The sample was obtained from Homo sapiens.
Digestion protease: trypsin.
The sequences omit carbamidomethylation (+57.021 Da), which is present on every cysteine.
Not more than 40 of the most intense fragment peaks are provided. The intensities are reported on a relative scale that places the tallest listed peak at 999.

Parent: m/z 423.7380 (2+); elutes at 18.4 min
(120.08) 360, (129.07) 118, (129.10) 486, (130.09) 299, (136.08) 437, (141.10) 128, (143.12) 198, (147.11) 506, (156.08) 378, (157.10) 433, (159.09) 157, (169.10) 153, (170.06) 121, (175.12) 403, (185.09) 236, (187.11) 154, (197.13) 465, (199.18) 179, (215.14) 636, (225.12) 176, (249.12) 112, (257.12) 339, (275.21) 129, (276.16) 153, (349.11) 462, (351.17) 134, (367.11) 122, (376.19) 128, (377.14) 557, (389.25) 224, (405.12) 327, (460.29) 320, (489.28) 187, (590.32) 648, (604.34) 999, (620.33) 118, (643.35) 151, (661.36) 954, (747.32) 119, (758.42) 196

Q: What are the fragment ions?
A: 604.34: y6 | 215.14: a2 | 175.12: y1 | 460.29: y4 | 389.25: y3 | 225.12: b2-18 | 276.16: y2

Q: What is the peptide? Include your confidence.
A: EIGSALTR
ID confidence: 99%

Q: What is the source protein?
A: Protein MTSS 1 (MTSS1, O43312), residues 74 to 81.

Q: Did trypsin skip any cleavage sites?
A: No site was missed.